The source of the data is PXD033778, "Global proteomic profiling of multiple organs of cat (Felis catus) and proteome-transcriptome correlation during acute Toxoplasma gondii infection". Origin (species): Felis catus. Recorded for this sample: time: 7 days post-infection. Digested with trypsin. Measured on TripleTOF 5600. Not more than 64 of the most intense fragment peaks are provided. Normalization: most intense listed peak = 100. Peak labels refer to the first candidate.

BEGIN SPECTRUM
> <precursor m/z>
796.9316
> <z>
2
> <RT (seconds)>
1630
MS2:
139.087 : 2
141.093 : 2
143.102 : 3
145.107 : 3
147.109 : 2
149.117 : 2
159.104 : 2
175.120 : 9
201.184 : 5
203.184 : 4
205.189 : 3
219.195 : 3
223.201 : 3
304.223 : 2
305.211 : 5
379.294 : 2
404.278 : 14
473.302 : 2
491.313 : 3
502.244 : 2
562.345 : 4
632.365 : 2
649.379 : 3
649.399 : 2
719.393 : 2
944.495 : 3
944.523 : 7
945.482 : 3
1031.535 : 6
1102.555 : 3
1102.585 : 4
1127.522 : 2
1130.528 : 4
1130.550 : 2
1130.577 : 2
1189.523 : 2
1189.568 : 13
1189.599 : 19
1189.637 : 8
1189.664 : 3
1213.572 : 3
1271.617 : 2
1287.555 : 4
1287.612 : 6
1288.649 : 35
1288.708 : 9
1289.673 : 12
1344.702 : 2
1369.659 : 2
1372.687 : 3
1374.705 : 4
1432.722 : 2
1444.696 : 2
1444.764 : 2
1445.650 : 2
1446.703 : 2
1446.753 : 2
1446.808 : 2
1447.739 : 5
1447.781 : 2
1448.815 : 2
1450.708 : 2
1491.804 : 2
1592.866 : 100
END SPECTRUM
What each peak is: y1 +R (175.120); y5 (632.365); y6 +S (719.393); y8 +PQ (944.495); y9 +S (1031.535); y10 +A (1102.555); y11 +S (1189.599); b1 +(+304.21)-V (404.278); b2 +S (491.313); b3 +A (562.345); b4 +S (649.379); y4-NH3 (502.244); b2-H2O (473.302); b10-NH3 (1288.649); p (1592.866); whole tag (305.211)
First choice: (+304.21)-VSASPQSLC(+57.02)ALR (90%)
Modified residues: an iTRAQ 8-plex tag on the N-terminus and carbamidomethylation on C9
Chemical formula: C60[13C]7H117N20[15N]O21S
Theoretical neutral mass: 1591.8659 Da
Share of listed intensity explained: 57%
Backbone bonds with an ion: 7 of 11
Source protein: Alpha-2-macroglobulin (A2M, A0ABI7YCN6)
Location: 576-587
Organism: Felis catus
Measured neutral mass: 1591.849 Da
Order taken from the database: P5-Q6, L8-L11